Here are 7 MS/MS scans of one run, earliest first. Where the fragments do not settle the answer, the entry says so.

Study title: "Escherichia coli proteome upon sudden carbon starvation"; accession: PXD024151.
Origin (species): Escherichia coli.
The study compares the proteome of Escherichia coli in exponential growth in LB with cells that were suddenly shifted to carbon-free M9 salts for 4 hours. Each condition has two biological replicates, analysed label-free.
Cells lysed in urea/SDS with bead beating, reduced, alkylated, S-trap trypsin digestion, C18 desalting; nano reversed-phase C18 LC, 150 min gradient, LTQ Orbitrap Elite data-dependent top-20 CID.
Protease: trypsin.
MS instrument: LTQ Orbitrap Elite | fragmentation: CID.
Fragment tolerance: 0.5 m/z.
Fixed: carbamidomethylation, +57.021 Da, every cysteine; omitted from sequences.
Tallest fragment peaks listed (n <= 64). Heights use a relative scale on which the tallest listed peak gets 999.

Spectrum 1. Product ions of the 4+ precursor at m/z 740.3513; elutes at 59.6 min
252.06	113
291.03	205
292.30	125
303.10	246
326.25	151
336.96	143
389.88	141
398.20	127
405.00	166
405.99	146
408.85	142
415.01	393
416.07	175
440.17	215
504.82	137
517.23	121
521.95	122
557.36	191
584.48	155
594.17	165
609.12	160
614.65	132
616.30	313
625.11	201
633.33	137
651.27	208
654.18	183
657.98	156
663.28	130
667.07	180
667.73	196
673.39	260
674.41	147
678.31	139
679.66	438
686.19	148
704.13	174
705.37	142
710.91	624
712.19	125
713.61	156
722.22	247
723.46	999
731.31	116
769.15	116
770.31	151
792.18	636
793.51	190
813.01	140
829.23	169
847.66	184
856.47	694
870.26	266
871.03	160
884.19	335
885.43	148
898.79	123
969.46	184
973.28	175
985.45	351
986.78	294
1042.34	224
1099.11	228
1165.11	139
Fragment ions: 303.10 = y2, 440.17 = y3, 521.95 = b11²⁺, 616.30 = b6, 654.18 = y5, 673.39 = b7, 674.41 = b7 13C, 710.91 = y13²⁺, 769.15 = y6 or b16²⁺, 770.31 = b8, 792.18 = y14²⁺, 813.01 = b17²⁺, 856.47 = y16²⁺, 870.26 = y7, 884.19 = b9, 969.46 = y8, 985.45 = b10, 1042.34 = b11
Proposed peptide: VGDKDTGPNTGGM[+15.9949]GAYSPAPVVTDDVHQR isolated at M+1 [highly likely]
Matched intensity: 37% | Protein: Phosphoribosylamine--glycine ligase (purD, Q8X612) | Position in protein: 218-246

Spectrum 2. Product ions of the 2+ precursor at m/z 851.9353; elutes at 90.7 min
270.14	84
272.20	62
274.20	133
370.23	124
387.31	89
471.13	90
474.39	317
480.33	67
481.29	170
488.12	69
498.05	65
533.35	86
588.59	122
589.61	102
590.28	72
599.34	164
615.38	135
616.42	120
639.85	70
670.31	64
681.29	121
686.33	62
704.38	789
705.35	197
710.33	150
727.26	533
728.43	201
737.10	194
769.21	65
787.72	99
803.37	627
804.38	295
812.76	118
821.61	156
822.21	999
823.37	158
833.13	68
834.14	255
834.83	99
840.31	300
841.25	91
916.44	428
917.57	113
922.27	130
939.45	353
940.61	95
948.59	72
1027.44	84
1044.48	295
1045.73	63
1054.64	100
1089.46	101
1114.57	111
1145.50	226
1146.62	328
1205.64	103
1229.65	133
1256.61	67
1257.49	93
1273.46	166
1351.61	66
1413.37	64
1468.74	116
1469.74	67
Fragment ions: 274.20 = y2, 370.23 = b4, 387.31 = y3, 474.39 = y4, 480.33 = b5-H2O, 481.29 = b5-NH3, 498.05 = b5, 686.33 = y6-H2O, 704.38 = y6, 705.35 = y6 13C, 769.21 = b7-H2O, 803.37 = y7, 804.38 = y7 13C, 916.44 = y8, 917.57 = y8 13C, 1045.73 = y9, 1114.57 = b10, 1205.64 = y10, 1229.65 = b11
Proposed peptide: LGAQQCQ[+0.9840]LVDDSLVR [more likely than not] or LGAQQCQLVDDSLVR isolated at M+1 [less likely]
Deamidation and a 13C precursor both add about 1 Da.
Protein: CTP synthase (pyrG, P0A7E7) | Position in protein: 441-455

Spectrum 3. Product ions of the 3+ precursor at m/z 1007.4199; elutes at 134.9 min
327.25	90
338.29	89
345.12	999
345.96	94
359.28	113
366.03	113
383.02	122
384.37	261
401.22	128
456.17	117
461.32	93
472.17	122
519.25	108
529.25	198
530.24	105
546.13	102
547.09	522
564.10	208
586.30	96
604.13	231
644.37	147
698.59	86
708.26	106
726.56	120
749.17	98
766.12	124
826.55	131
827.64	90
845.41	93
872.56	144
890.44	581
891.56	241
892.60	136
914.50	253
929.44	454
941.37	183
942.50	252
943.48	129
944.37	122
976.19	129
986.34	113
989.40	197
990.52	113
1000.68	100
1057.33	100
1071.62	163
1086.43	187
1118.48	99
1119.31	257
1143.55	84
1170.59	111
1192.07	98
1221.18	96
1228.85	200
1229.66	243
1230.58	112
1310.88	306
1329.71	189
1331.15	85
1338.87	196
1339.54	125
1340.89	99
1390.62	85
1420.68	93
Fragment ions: 345.12 = y3, 383.02 = b5-H2O, 401.22 = b5, 546.13 = b6-H2O, 547.09 = b6-NH3, 564.10 = b6, 604.13 = b7-NH3, 766.12 = b8-H2O, 890.44 = y8, 891.56 = y8 13C, 1118.48 = y10, 1119.31 = y20²⁺, 1228.85 = y22²⁺, 1310.88 = y23²⁺, 1420.68 = y13
Proposed peptide: GGDGNYGYNAATEEYGNMIDM[+15.9949]GILDPTK plus a calcium ion in place of two protons (+37.947 Da), site not determined [less likely] or GGDGNYGYNAATEEYGNM[+15.9949]IDMGILDPTK plus a calcium ion in place of two protons (+37.947 Da), site not determined [less likely]
Same sequence; the site is what is uncertain.

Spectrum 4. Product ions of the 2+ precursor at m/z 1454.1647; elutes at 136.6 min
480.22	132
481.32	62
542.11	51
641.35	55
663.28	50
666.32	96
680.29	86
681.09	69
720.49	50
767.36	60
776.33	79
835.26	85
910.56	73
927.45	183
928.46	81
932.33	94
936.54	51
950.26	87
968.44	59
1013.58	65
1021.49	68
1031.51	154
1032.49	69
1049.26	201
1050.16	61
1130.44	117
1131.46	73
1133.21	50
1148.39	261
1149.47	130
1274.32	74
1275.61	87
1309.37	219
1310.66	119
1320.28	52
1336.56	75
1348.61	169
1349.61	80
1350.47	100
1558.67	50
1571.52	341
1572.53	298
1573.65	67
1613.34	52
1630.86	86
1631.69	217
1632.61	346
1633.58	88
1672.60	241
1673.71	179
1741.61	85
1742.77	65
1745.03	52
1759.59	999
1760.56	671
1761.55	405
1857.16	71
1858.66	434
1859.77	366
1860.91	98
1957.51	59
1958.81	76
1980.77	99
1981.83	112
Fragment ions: 480.22 = y4, 666.32 = y6, 767.36 = y7, 835.26 = b8, 927.45 = y8, 928.46 = y8 13C, 932.33 = b9-H2O, 950.26 = b9, 1021.49 = a10, 1049.26 = b10, 1050.16 = b10 13C, 1130.44 = b11-H2O, 1131.46 = b11-H2O 13C, 1148.39 = b11, 1149.47 = b11 13C, 1309.37 = y12, 1310.66 = y24-H2O²⁺, 1336.56 = b13, 1571.52 = y14, 1572.53 = y14 13C, 1672.60 = y15, 1673.71 = y15 13C, 1741.61 = y16-H2O, 1742.77 = y16-H2O 13C, 1759.59 = y16, 1760.56 = y16 13C, 1858.66 = y17, 1859.77 = y17 13C, 1980.77 = b19, 1981.83 = b19 13C
Proposed peptide: GVLGYTEDDVVSTDFN[-17.0265]GEVCTSVFDAK [less likely]

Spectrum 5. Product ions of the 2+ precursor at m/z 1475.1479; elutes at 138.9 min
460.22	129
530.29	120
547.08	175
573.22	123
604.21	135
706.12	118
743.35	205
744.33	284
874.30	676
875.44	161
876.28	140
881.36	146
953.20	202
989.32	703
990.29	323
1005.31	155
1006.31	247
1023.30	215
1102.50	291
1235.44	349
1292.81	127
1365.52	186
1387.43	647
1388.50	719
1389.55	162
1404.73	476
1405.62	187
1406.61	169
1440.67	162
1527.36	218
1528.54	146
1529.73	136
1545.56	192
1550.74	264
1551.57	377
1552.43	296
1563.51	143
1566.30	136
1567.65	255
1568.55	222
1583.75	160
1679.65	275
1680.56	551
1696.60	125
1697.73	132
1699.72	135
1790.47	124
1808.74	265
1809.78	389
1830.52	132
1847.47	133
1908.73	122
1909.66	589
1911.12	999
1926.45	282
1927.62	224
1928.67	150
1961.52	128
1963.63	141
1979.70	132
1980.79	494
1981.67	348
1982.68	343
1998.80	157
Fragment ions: 460.22 = y4, 547.08 = b6, 573.22 = y5, 604.21 = b7, 743.35 = y7, 874.30 = y8, 875.44 = y8 13C, 881.36 = b9, 989.32 = y9, 990.29 = y9 13C, 1005.31 = b11-H2O, 1006.31 = b11-NH3, 1023.30 = b11, 1102.50 = y10, 1235.44 = b13-H2O, 1365.52 = b14-NH3, 1404.73 = y13, 1405.62 = y13 13C, 1527.36 = b15-H2O, 1528.54 = b15-H2O 13C, 1545.56 = b15, 1567.65 = y14, 1568.55 = y14 13C, 1679.65 = y15-NH3, 1696.60 = y15, 1697.73 = y15 13C, 1808.74 = y16-NH3, 1830.52 = b18-NH3, 1847.47 = b18, 1908.73 = y17-H2O, 1979.70 = y18-H2O, 1980.79 = y18-NH3, 1981.67 = y18-NH3 13C
Proposed peptide: GGDGN[-17.0265]YGYNAATEEYGNMIDMGILDPTK [less likely] or GGDGNYGYN[-17.0265]AATEEYGNMIDMGILDPTK [less likely]
Same sequence; the site is what is uncertain.

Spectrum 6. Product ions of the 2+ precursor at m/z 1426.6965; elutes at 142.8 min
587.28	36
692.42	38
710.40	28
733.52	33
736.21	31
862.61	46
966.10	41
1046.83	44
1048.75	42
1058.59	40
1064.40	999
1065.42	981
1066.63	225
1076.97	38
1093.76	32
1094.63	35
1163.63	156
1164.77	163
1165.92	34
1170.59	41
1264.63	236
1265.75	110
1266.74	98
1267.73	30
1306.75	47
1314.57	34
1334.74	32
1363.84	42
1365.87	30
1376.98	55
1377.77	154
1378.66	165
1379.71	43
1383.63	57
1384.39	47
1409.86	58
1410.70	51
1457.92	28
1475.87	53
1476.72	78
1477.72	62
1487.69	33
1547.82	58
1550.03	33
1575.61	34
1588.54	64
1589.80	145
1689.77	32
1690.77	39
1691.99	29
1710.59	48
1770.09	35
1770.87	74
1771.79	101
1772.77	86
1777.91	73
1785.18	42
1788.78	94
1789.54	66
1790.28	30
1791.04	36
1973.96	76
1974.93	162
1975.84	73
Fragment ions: 733.52 = y6, 1064.40 = y9, 1163.63 = y10, 1264.63 = y11, 1265.75 = y11 13C, 1377.77 = y12, 1378.66 = y12 13C, 1475.87 = b14, 1476.72 = y13, 1477.72 = y13 13C, 1547.82 = y14, 1689.77 = b16, 1690.77 = b16 13C, 1770.87 = b17-H2O, 1777.91 = y16, 1788.78 = b17, 1973.96 = y18
Proposed peptide: TAEDYLGEPVTEAVITVPAYFN[-17.0265]DAQR [less likely] or TAEDYLGEPVTEAVITVPAYFNDAQ[-17.0265]R [less likely]
Same sequence; the site is what is uncertain.

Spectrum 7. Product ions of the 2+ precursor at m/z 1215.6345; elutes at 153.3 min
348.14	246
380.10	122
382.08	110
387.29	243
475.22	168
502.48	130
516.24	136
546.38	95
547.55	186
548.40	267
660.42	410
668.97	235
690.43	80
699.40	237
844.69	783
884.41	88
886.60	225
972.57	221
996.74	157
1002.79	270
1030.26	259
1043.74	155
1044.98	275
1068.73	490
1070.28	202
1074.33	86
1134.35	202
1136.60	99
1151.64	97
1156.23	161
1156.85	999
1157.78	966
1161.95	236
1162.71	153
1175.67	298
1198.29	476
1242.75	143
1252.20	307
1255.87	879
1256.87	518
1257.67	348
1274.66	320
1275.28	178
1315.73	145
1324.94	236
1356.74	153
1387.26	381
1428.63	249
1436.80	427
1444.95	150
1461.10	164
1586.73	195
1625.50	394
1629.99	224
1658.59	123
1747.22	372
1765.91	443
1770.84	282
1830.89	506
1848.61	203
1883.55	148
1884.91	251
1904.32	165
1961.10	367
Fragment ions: 382.08 = b4-H2O, 547.55 = y5, 660.42 = y6, 844.69 = y8, 884.41 = b10-H2O, 972.57 = y9, 1043.74 = y10, 1074.33 = b12, 1156.85 = y11, 1175.67 = b13, 1255.87 = y12, 1256.87 = y12 13C, 1274.66 = b14, 1356.74 = y13, 1586.73 = b17, 1629.99 = y16, 1770.84 = b19
Proposed peptide: [+27.9949]-ANDAAGDGTTTATVLAQAIITEGLK [less likely]